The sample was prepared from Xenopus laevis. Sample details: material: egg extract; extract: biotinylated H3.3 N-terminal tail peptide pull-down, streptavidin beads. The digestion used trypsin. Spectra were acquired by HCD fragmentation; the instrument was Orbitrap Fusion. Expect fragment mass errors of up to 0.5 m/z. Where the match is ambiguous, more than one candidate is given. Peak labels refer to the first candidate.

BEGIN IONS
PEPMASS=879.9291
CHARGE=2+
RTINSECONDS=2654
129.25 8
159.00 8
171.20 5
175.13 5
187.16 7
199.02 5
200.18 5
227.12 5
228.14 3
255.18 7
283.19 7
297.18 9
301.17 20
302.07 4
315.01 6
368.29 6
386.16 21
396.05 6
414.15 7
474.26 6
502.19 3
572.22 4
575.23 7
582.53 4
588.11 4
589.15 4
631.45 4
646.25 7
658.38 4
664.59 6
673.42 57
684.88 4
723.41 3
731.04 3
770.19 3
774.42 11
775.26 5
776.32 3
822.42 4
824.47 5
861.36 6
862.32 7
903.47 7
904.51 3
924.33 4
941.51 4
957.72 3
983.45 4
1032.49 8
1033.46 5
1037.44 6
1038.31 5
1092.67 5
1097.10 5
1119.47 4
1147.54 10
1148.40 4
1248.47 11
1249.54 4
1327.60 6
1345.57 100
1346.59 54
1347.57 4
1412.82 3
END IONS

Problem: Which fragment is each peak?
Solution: 159.00 a2; 175.13 y1; 187.16 b2; 283.19 b4-H2O; 301.17 b4; 386.16 a5; 414.15 b5; 474.26 y4; 575.23 y5; 646.25 y6; 673.42 y12(2+); 774.42 y7; 775.26 y7 M+1; 903.47 y8; 904.51 y8 M+1; 1032.49 y9; 1033.46 y9 M+1; 1147.54 y10; 1148.40 y10 M+1; 1248.47 y11; 1249.54 y11 M+1; 1327.60 y12-H2O; 1345.57 y12; 1346.59 y12 M+1

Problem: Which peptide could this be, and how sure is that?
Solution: SVGGIPTDEEQATGLER
Certainty: 99%

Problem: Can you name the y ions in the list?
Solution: y1, y4, y5, y6, y7, y8, y9, y10, y11 and y12.

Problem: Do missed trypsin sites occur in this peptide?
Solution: Missed cleavages: none.